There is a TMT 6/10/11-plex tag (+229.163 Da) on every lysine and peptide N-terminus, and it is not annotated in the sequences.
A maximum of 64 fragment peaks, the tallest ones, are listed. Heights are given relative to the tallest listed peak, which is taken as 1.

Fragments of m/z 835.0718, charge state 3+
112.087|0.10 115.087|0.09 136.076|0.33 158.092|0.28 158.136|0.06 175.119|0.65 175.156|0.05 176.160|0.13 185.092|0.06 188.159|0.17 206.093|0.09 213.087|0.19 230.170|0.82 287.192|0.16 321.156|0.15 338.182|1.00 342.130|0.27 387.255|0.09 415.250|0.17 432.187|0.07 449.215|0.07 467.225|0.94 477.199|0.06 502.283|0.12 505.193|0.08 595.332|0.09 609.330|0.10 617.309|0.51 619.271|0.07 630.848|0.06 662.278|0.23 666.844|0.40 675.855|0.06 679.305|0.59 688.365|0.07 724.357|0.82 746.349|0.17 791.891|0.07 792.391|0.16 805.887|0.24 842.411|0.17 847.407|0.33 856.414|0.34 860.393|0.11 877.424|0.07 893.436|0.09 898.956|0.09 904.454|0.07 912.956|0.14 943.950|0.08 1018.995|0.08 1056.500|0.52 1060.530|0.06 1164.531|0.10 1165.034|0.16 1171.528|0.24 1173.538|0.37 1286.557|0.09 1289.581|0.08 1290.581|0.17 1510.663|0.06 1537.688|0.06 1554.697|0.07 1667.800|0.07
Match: GQSDENKDDYTIPDEYR
Assignment confidence: almost certain
Modifications: only the fixed ones
Theoretical neutral mass: 2502.1916 Da
Precursor mass error: +0.8 ppm
Explained intensity: 80%
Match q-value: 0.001
Precursor neutral mass: 2502.194 Da
Termini: one end was not made by the enzyme
Stretches of unproven order: P13-D14
Fragment assignments:
ion	m/z
y1 +R	175.12
y2 +Y	338.18
y3 +E	467.23
y5 +PD	679.31
y6 +I	792.39
y7 +T	893.44
y8 +Y	1056.50
y9 +D	1171.53
y10 +D	1286.56
y13^2 +ENK	943.95
b1 +G	287.19
b2 +Q	415.25
b3 +S	502.28
b4 +D	617.31
b5 +E	746.35
b6 +N	860.39
b7^2 +K	609.33
b8^2 +D	666.84
b9^2 +D	724.36
b10^2 +Y	805.89
b11^2 +T	856.41
b12^2 +I	912.96
b14^2 +PD	1019.00
y1-17	158.09
y2-17	321.16
y3-18	449.22
y5-17	662.28
b11-18^2	847.41
a2	387.26
internal PD-28	185.09
internal PD	213.09
internal PDE	342.13
internal PDEY	505.19
Imm-R-17	112.09
Imm-Y	136.08
cleaved tag	230.17

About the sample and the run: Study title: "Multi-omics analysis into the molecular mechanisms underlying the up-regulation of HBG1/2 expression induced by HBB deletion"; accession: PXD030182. The sample was prepared from Homo sapiens. Sample details: strain: HUDEP2; material: cells; mixed conditions: wild type and HBB knockout. The proteins had been digested by trypsin. MS instrument: LTQ Orbitrap | fragmentation: HCD.